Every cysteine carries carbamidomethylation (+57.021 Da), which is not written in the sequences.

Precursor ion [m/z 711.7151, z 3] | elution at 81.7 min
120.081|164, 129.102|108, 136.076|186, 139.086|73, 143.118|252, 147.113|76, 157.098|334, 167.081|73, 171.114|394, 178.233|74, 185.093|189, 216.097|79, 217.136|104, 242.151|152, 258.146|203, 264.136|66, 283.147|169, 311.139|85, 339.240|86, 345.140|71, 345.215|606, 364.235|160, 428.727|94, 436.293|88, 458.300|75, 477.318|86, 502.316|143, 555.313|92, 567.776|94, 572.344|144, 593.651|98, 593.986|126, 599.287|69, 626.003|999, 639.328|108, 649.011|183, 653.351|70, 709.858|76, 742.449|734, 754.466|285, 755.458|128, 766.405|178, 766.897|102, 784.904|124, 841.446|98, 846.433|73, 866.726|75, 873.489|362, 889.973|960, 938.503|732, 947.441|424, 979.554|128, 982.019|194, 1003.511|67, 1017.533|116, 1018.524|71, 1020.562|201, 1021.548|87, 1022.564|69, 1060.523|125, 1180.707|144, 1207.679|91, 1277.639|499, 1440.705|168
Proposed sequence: VASPPIKYPCFMGINIPTK
Confidence: 99%
Not ruled out: none
Mods: only the fixed ones
Precursor error: +3.4 ppm
Explained intensity: 67%
Observed mass: 2132.123 Da
Order taken from the database: P9-C10, G13-I14, P17-T18
Interpreted peaks: 120.081 immonium F, 129.102 y1-H2O, 136.076 immonium Y, 143.118 a2, 147.113 y1, 157.098 internal-SP-CO, 167.081 internal-SP-H2O, 171.114 b2, 185.093 internal-SP, 258.146 b3, 339.240 internal-PIK, 345.215 y3, 436.293 internal-PPIK, 458.300 y4, 555.313 y5-NH3, 572.344 y5, 626.003 y16(3+), 639.328 y11(2+), 742.449 y7, 784.904 y13(2+), 841.446 y14(2+), 873.489 y8, 889.973 y15(2+), 938.503 y16(2+), 982.019 y17(2+), 1017.533 y18(2+), 1020.562 y9, 1277.639 y11, 1440.705 y12

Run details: Source organism: Mus musculus. Sample details: strain: MIN6; material: small extracellular vesicles from beta cells; treatment: pro-inflammatory cytokines. The protease used was trypsin. Fragmentation by HCD; spectra measured on Orbitrap Fusion Lumos.